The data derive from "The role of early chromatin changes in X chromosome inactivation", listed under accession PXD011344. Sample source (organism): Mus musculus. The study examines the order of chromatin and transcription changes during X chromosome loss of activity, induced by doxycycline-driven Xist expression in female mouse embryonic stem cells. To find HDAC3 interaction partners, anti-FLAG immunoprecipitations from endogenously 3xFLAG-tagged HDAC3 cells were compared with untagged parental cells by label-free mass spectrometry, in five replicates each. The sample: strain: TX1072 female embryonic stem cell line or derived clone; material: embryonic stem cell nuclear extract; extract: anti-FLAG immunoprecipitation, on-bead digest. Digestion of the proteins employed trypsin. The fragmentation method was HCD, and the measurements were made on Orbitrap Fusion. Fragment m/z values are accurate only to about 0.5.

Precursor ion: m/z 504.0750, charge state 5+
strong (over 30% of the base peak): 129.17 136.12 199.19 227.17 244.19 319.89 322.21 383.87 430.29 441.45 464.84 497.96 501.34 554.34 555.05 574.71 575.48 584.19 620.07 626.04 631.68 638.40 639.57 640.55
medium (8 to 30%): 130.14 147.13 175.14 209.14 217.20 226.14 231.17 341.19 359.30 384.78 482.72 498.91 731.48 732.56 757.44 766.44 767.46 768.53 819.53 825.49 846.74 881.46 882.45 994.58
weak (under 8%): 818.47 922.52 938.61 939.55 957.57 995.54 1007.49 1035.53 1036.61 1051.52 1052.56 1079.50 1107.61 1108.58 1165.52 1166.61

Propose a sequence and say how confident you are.
IAHFDLKPENIMLLDKHAASPR [0.99]

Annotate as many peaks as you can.
ion	m/z
y(1)	175.14
y(6)(2+)	319.89
b(3)	322.21
y(3)-18	341.19
y(3)	359.30
y(7)(2+)	383.87
y(4)	430.29
y(8)(2+)	441.45
y(9)(2+)	497.96
y(5)	501.34
y(10)(2+)	554.34
b(5)	584.19
y(11)(2+)	620.07
y(6)	638.40
y(19)(3+)	732.56
y(7)	766.44
b(14)(2+)	818.47
b(7)	825.49
y(15)(2+)	846.74
y(8)	881.46
y(8) 13C	882.45
b(8)	922.52
y(9)	994.58
y(9) 13C	995.54
b(9)	1051.52
b(19)(2+)	1079.50
y(10)	1107.61
b(10)	1165.52
y(20)(2+)	1166.61

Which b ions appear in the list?
b3, b5, b7, b8, b9, b10, b14 and b19.

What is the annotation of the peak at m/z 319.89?
m/z 319.89 represents y(6)(2+), namely the last 6 residues (HAASPR), charge 2+.

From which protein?
Death-associated protein kinase 3 (Dapk3, O54784), residues 135 to 156.